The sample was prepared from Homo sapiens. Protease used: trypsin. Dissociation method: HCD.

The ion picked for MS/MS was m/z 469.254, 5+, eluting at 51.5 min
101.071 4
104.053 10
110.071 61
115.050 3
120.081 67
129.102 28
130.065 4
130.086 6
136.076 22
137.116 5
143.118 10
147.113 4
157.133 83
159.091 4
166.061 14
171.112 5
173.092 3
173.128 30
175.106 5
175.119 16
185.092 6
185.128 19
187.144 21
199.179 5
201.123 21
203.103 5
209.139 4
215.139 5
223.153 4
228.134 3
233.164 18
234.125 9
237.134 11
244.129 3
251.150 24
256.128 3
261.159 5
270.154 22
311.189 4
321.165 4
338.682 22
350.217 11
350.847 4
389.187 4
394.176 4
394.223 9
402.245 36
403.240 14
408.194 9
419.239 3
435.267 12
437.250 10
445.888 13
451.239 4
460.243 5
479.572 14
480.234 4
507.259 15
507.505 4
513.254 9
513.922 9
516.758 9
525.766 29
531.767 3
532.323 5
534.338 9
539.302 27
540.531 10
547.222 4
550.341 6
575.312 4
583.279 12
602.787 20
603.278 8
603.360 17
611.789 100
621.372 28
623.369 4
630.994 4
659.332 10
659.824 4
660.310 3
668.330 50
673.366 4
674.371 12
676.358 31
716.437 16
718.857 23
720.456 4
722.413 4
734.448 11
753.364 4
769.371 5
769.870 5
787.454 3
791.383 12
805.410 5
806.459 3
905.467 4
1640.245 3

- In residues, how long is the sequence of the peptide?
  It contains 22 residues.

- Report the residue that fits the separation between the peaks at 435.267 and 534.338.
  Between the peaks lies a gap of 99.071, matching valine (V), for which the residue mass is 99.068.

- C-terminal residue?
  Arginine, written R.

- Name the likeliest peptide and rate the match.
  1. AIIHVSLATTLGDMKDHHGAVR (99%)

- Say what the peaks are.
  175.119 y1; 402.245 y4; 539.302 y5; 270.154 y5++; 676.358 y6; 338.682 y6++; 791.383 y7; 460.243 y8++; 525.766 y9++; 350.847 y9+++; 583.279 y10++; 389.187 y10+++; 611.789 y11++; 408.194 y11+++; 668.330 y12++; 445.888 y12+++; 718.857 y13++; 479.572 y13+++; 769.371 y14++; 513.254 y14+++; 185.128 b2; 435.267 b4; 534.338 b5; 621.372 b6; 311.189 b6++; 734.448 b7; 659.332 y6-NH3; 451.239 y8-H2O++; 516.758 y9-H2O++; 602.787 y11-H2O++; 603.278 y11-NH3++; 659.824 y12-NH3++; 603.360 b6-H2O; 716.437 b7-H2O; 157.133 a2; 143.118 int. LG-CO; 171.112 int. LG; 173.092 int. AT; 173.128 int. SL-CO; 175.106 int. TT-CO; 185.092 int. TT-H2O; 187.144 int. TL-CO; 201.123 int. SL; 203.103 int. TT; 209.139 int. HV-CO; 215.139 int. TL; 223.153 int. IH-CO; 228.134 int. GAV; 237.134 int. HV; 244.129 int. KD; 251.150 int. IH; 350.217 int. IHV; 437.250 int. IHVS; 104.053 imm(M); 110.071 imm(H); 769.870 y14++ isotope